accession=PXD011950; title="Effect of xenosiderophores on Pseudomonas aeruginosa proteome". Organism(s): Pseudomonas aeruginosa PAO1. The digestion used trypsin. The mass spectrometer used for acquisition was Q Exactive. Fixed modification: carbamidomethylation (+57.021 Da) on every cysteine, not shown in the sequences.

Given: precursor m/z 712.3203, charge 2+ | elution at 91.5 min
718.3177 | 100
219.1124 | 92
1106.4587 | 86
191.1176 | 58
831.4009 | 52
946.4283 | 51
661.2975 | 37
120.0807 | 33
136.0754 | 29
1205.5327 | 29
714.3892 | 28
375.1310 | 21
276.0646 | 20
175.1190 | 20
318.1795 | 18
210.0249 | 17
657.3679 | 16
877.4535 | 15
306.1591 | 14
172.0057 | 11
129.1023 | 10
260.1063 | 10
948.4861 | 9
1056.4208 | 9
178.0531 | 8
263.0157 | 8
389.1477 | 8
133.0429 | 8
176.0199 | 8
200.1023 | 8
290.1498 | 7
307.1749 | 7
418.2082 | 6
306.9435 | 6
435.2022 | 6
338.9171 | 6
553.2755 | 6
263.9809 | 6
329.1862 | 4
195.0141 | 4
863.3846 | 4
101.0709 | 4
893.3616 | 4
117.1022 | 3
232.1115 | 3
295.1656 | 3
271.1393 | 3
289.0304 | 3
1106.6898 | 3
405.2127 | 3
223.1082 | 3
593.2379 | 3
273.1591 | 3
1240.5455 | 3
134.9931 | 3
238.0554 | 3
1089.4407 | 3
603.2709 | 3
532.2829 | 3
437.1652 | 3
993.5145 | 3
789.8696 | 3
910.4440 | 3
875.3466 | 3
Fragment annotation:
- 175.1190: y1 +R
- 306.1591: y2 +M
- 435.2022: y3 +E
- 661.2975: y5 +PE
- 718.3177: y6 +G
- 831.4009: y7 +L
- 946.4283: y8 +D
- 1106.4587: y9 +C
- 1205.5327: y10 +V
- 603.2709: y10^2
- 219.1124: b2 +AF
- 318.1795: b3 +V
- 593.2379: b5 +CD
- 1089.4407: y9-NH3
- 191.1176: a2
- 232.1115: internal VC-CO
- 260.1063: internal VC
- 276.0646: internal CD
- 375.1310: internal VCD
- 389.1477: internal CDL
- 120.0807: imm(F)
- 133.0429: imm(C(cam))
Proposed sequence: AFVCDLGPEEMR - 99%
Mods: only the fixed ones
Chemical formula: C60H94N16O20S2
Calculated monoisotopic mass: 1422.6272 Da
Error: -0.8 ppm
Explained intensity: 70%
Bond coverage: 9 of 11
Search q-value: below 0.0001